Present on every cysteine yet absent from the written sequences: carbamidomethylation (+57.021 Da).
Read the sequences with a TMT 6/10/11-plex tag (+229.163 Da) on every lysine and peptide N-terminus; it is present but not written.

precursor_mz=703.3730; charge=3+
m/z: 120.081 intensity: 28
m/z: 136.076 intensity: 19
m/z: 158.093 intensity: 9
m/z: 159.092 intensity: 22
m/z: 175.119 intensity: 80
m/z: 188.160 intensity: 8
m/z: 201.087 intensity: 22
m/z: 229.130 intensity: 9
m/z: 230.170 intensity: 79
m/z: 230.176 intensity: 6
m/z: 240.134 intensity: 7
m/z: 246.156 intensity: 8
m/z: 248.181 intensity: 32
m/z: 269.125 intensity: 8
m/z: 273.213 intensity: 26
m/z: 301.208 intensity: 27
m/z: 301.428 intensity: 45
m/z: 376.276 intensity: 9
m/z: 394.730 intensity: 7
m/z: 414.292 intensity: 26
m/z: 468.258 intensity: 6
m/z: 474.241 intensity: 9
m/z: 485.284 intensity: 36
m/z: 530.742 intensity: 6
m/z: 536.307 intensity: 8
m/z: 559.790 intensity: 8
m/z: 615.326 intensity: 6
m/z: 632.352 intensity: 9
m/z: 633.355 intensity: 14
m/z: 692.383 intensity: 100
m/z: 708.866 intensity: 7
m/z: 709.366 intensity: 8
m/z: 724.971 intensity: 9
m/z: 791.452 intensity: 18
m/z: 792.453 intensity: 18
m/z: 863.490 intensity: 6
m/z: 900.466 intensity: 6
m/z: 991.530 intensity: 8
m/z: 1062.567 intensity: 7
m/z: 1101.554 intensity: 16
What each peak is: 692.383 -> b4, 175.119 -> y1, 230.170 -> intact tag, 485.284 -> y5, 120.081 -> immonium F, 301.208 -> b1, 273.213 -> a1, 414.292 -> b2, 201.087 -> internal AE, 136.076 -> immonium Y, 791.452 -> b5, 632.352 -> y6, 158.093 -> y1-NH3, 229.130 -> y2-NH3, 709.366 -> y13^2 M+1, 991.530 -> b7, 246.156 -> y2, 394.730 -> y7^2, 1062.567 -> b8, 240.134 -> internal PAA, 708.866 -> y13^2, 900.466 -> y8-NH3, 468.258 -> y5-NH3, 615.326 -> y6-NH3
ID: ALYDVAEAEERFPAAAR (prob. 0.99)
Formula: C91[13C]4H147N24[15N]O29
Theoretical neutral mass: 2107.0901 Da
Precursor error: +3.3 ppm
Cleavages seen: 11 of 16
Protein match: Metabotropic glutamate receptor 5 (Grm5, Q3UVX5)
Residues the ladder does not order: Y3-D4, A6-E7, P13-A15

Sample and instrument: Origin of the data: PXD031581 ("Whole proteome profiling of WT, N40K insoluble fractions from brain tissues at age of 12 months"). The sample comes from Mus musculus. Proteolytic enzyme: trypsin. Precursors were fragmented using HCD; instrument: Q Exactive HF.